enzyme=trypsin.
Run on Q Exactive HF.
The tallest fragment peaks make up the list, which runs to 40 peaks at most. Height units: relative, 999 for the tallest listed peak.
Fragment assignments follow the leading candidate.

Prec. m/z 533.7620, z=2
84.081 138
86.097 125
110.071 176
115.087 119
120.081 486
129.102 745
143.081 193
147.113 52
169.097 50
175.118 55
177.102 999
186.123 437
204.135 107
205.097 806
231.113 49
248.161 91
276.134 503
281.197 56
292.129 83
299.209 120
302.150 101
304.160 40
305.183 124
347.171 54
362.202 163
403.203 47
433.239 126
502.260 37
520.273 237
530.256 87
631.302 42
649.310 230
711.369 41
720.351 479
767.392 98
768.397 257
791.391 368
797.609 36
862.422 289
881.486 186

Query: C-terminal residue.
K = lysine.

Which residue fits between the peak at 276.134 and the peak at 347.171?
The match is alanine (A): gap 71.037, residue mass 71.037.

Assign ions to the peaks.
147.113,y_1
204.135,y_2
305.183,y_3
362.202,y_4
433.239,y_5
520.273,y_6
649.310,y_7
720.351,y_8
791.391,y_9
862.422,y_10
205.097,b_2
276.134,b_3
347.171,b_4
129.102,y_1-H2O
186.123,y_2-H2O
502.260,y_6-H2O
631.302,y_7-H2O
177.102,a_2
115.087,int. AA-CO
143.081,int. AA
84.081,imm K-NH3
120.081,imm F

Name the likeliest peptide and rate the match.
GFAAAESAGTGK
Probability correct: 99%

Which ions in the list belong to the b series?
b2, b3 and b4.